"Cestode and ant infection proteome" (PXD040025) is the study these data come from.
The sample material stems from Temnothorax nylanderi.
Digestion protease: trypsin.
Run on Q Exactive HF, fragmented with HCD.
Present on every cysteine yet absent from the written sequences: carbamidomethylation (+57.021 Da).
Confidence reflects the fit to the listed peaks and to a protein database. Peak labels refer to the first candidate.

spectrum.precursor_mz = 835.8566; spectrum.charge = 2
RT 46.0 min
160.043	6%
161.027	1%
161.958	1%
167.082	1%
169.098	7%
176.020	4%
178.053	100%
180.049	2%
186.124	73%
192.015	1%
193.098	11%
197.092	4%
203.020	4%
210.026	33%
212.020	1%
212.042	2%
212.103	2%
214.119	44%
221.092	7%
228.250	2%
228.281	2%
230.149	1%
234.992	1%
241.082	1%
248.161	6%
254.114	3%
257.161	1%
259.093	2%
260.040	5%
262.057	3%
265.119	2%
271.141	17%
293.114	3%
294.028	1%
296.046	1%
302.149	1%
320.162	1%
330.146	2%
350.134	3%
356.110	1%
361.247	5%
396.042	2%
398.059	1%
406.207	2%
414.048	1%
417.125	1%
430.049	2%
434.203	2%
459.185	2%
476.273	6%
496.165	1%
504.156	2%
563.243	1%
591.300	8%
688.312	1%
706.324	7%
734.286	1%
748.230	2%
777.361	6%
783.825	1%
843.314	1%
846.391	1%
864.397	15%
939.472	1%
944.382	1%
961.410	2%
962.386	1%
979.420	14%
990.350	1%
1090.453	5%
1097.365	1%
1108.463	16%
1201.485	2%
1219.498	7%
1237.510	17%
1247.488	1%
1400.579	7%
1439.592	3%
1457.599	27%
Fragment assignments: 186.124 [a2+]; 193.098 [internal GY-CO]; 197.092 [b2-NH3+]; 214.119 [b2+]; 221.092 [internal GY]; 230.149 [y2-H2O+]; 241.082 [internal EE-H2O]; 248.161 [y2+]; 254.114 [b3-NH3+]; 259.093 [internal EE]; 265.119 [internal YE-CO]; 271.141 [b3+]; 293.114 [internal YE]; 320.162 [internal VGY]; 350.134 [internal GYE]; 361.247 [y3+]; 406.207 [a4+]; 417.125 [internal ADDD]; 434.203 [b4+]; 476.273 [y4+]; 563.243 [b5+]; 591.300 [y5+]; 688.312 [y6-H2O+]; 706.324 [y6+]; 777.361 [y7+]; 846.391 [y8-H2O+]; 864.397 [y8+]; 961.410 [y9-H2O+]; 962.386 [y9-NH3+]; 979.420 [y9+]; 1090.453 [y10-H2O+]; 1108.463 [y10+]; 1219.498 [y11-H2O+]; 1237.510 [y11+]; 1400.579 [y12+]; 1439.592 [y13-H2O+]; 1457.599 [y13+]
Suggested sequence: NVGYEEDSADDDLTK - 99%
Elemental formula: C68H103N17O32 | Explained intensity: 61% | Backbone bonds with an ion: 12 of 14 | Protein match: Aminopeptidase N (DBV15_03903, A0A4S2KPJ3) | Protein positions: 3088-3102 | Precursor neutral mass: 1669.699 Da | Termini: one end was not made by the enzyme | Order taken from the database: N1-V2, T14-K15